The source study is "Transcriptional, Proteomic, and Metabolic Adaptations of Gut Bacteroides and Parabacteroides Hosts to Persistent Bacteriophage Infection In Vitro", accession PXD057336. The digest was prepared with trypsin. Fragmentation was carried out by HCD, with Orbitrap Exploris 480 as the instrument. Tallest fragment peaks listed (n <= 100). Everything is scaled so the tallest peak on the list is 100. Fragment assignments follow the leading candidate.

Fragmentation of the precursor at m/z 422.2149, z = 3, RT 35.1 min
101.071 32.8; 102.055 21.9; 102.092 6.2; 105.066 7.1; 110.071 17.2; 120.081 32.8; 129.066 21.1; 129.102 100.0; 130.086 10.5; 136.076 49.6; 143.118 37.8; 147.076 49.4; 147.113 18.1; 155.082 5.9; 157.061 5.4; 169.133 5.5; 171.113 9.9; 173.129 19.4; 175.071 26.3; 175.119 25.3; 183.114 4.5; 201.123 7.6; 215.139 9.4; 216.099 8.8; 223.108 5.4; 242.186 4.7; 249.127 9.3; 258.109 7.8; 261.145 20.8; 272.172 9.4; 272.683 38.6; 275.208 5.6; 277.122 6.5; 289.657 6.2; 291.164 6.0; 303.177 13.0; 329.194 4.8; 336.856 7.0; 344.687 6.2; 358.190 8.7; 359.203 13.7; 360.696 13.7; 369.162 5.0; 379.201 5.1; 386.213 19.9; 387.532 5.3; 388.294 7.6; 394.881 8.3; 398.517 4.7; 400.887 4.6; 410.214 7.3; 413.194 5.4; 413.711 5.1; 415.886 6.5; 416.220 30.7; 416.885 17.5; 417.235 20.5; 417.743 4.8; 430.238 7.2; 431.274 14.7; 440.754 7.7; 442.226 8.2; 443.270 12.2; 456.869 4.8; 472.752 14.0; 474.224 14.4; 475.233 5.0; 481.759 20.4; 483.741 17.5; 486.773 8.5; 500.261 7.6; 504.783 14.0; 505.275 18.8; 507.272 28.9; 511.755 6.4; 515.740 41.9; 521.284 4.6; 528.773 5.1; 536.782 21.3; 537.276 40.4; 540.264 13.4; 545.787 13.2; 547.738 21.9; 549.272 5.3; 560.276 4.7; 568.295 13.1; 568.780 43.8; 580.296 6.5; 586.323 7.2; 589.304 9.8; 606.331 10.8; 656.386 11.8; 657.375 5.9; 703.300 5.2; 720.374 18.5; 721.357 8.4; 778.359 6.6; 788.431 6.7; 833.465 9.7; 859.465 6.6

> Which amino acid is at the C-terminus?
Arginine [R].

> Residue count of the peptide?
A total of 11 residues.

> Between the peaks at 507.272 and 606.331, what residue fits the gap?
Gap 99.059: valine (V), residue mass 99.068.

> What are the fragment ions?
175.12 y1 +R, 507.27 y4 +GM(ox)K, 606.33 y5 +V, 720.37 y6 +N, 360.70 y6++, 833.47 y7 +I, 417.24 y7++, 481.76 y8++ +E, 545.79 y9++ +Q, 589.30 y10++ +S, 175.07 b2 +SS, 443.27 y4-CH4SO, 656.39 y6-CH4SO, 472.75 y8-H2O++, 536.78 y9-H2O++, 537.28 y9-NH3++, 580.30 y10-H2O++, 157.06 b2-H2O, 147.08 a2, 101.07 imm. Q, 102.06 imm. E

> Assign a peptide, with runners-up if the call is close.
SSQEINVGM(ox)KR - 99%

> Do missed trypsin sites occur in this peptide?
1, namely after K10.